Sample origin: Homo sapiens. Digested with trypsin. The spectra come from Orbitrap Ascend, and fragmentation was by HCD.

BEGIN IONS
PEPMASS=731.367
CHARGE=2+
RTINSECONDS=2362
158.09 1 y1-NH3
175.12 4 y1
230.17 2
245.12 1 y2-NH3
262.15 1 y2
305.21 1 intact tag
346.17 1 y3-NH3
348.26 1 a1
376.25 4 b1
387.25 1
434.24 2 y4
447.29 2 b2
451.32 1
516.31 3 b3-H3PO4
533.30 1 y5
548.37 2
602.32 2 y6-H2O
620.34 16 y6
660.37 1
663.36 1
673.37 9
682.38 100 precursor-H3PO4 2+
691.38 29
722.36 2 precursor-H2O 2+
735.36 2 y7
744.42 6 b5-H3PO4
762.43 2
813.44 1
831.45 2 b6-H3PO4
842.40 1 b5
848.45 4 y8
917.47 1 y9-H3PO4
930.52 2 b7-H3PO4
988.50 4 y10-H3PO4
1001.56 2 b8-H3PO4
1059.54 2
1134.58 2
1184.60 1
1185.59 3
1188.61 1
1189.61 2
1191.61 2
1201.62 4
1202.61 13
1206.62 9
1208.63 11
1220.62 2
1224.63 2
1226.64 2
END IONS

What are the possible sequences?
(+304.21)-AAS(+79.97)LDSVATSR
Est. probability: 0.99
Not ruled out: n/a